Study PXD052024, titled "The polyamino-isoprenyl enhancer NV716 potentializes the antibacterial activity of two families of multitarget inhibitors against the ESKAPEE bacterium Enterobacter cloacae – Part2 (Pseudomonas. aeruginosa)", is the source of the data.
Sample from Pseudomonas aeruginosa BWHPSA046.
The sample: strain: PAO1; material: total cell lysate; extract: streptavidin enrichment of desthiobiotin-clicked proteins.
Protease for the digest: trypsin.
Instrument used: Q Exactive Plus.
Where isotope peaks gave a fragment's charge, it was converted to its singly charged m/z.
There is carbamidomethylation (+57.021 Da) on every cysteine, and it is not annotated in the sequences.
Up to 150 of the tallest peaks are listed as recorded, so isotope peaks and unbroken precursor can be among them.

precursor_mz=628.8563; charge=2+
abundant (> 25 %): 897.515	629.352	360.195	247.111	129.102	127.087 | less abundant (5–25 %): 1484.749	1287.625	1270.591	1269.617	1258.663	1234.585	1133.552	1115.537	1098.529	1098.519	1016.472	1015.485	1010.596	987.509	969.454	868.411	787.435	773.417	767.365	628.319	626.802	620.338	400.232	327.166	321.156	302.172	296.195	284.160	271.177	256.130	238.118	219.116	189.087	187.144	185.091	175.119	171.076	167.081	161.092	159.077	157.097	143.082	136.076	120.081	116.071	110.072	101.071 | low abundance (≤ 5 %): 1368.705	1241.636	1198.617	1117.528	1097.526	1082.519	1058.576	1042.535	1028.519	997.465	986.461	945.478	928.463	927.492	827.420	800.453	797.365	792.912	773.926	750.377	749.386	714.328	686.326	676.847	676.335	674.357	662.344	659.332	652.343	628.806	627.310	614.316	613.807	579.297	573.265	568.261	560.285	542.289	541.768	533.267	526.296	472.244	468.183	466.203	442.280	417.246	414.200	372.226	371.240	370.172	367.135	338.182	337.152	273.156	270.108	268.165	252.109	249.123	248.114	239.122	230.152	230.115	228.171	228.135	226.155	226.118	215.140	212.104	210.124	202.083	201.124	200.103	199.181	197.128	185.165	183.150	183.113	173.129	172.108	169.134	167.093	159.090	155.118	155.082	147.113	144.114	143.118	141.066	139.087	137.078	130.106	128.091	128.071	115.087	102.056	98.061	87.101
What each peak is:
102.056 → E immonium
175.119 → y1
183.113 → b2-CH4SO
219.116 → a2
247.111 → b2
248.114 → b2 M+1
268.165 → internal-LPG
296.195 → b3-CH4SO
360.195 → b3
372.226 → y6^2+
417.246 → y3
620.338 → prec-NH3^2+
897.515 → y8
1010.596 → y9
Putative peptide: M[Oxidation]VLPGNVIIER
Probability correct: 95%
Alternatives: n/a
Formula: C55H97N15O16S | Theoretical neutral mass: 1255.6958 Da | Mass error: +1.8 ppm | Share of listed intensity explained: 22% | Bond coverage: 5 of 10 | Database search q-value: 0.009 | Source protein: AMP nucleosidase (amn, A0A241XK26) | Order not fixed by the main ion series: M1-V2, P4-G5, N6-I8, I9-E10